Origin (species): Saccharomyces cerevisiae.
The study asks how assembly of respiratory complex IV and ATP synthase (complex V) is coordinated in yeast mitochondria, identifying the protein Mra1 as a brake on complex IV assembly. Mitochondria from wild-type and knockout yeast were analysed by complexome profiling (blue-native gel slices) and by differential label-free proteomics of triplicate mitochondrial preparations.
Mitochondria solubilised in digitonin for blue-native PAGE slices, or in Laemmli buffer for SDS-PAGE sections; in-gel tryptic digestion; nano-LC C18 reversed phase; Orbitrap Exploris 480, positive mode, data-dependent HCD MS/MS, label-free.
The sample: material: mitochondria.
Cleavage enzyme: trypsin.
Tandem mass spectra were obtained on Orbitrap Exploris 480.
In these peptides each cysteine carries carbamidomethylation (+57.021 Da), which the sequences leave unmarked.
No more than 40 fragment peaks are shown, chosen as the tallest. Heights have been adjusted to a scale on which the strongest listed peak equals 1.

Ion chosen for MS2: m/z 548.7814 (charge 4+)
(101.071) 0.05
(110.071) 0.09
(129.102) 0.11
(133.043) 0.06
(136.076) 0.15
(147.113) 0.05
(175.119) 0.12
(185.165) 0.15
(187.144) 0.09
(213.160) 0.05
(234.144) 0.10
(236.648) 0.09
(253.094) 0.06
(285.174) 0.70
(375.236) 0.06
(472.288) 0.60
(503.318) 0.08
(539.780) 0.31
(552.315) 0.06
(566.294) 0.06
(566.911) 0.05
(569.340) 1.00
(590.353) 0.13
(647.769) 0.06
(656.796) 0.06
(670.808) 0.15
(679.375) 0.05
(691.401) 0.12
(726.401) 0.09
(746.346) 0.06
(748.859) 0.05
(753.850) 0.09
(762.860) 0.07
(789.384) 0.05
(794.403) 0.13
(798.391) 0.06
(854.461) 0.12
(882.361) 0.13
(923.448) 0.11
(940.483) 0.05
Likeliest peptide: VIDHTLDEKECPSVPPTVR (prob. 0.99)
Explained intensity: 66%
Species: Saccharomyces cerevisiae
Precursor neutral mass: 2191.096 Da
Order not fixed by the main ion series: V1-I2, D3-T5, K9-C11, P12-S13, T17-V18
Matched peaks: y1 (175.119); y3 (375.236); y4 (472.288); y4 2+ (236.648); y5 (569.340); y5 2+ (285.174); b2 (213.160); b5 (566.294); b6 (679.375); b7 (794.403); b8 (923.448); b11 2+ (670.808); b13 2+ (762.860); y5-NH3 (552.315); y13-NH3 2+ (748.859); b13-H2O 2+ (753.850); a2 (185.165); int(DH) (253.094); immonium H (110.071); immonium C(cam) (133.043)